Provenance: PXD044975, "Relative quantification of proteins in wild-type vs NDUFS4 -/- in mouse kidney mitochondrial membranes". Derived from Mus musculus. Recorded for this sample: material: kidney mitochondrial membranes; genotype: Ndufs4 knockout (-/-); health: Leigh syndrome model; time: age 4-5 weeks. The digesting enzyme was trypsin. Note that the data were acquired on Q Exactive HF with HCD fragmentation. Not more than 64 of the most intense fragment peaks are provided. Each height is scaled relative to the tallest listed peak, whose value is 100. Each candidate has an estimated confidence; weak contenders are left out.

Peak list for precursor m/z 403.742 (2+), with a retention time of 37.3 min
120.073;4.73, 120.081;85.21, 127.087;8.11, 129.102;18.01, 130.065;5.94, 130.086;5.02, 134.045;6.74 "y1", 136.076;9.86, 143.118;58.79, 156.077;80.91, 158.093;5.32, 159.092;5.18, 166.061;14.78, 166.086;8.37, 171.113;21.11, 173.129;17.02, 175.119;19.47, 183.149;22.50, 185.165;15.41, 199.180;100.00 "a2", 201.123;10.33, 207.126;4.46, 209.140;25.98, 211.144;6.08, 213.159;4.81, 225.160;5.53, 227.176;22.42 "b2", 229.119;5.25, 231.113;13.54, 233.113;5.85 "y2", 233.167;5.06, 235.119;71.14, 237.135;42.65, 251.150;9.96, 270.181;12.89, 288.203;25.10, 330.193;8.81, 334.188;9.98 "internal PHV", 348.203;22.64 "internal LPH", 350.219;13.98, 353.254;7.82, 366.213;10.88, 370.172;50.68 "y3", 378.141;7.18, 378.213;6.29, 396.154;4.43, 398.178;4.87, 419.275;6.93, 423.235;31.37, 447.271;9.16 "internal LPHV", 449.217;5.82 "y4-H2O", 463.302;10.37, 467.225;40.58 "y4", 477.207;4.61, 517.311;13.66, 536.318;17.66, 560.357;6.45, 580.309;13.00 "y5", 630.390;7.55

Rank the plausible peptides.
LILPHVD, 0.98

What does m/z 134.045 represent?
Assignment for m/z 134.045: y1, i.e. the last residue (D), charge 1+.

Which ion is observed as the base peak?
m/z: 199.180 | Ion: a2 | Description: the first 2 residues (LI), charge 1+, minus CO

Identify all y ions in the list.
y1, y2, y3, y4 and y5.

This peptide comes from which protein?
Isocitrate dehydrogenase [NADP], mitochondrial (Idh2, P54071), residues 70 to 76.